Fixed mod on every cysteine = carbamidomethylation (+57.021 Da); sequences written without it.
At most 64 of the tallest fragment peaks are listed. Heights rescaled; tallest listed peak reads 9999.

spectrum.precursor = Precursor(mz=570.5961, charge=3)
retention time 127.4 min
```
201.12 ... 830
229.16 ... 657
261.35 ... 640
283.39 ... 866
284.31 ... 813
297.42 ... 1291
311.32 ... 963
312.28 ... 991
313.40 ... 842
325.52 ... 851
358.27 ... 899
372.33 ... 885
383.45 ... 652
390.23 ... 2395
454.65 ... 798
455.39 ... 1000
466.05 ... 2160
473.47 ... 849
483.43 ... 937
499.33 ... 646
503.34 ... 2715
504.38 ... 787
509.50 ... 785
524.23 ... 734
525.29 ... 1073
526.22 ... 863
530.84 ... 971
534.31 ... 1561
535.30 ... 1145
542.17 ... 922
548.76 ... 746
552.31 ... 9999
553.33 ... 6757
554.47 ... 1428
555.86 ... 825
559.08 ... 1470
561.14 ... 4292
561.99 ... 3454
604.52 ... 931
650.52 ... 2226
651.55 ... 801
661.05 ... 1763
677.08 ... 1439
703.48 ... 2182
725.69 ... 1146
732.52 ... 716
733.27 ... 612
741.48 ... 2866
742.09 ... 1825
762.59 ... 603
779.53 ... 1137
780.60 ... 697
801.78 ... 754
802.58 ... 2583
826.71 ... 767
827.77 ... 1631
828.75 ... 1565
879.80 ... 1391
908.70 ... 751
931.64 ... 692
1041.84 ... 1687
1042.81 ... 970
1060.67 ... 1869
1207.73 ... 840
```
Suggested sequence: DLETDEVEEFLENK
Estimated confidence: firm
Modifications: none
Theoretical neutral mass: 1708.7679 Da
Backbone bonds with an ion: 9 of 13
Protein: Transcription regulator protein BACH1 (BACH1, O14867)
Protein positions: 164-177
Explained peaks:
- b2, 229.16
- y2, 261.35
- b3, 358.27
- y3-H2O, 372.33
- y3, 390.23
- y4, 503.34
- b9^2, 530.84
- b10^2, 604.52
- y5, 650.52
- y5 iso1, 651.55
- b11^2, 661.05
- y11^2, 677.08
- b6, 703.48
- b12^2, 725.69
- y12-H2O^2, 732.52
- y12^2, 741.48
- y6-NH3, 762.59
- y6, 779.53
- y6 iso1, 780.60
- b7, 802.58
- y7, 908.70
- b8, 931.64
- b9, 1060.67
- b10, 1207.73

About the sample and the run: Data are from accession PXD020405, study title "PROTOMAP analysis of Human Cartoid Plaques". Taxonomy: Homo sapiens. Recorded for this sample: material: carotid atherosclerotic plaque tissue; clinical group: carotid atherosclerosis; method: SDS-PAGE in-gel tryptic digest, label-free LC-MS/MS; fraction: gel band 5. The proteins had been digested by trypsin. Fragmentation technique: CID. Fragment tolerance: 0.5 m/z.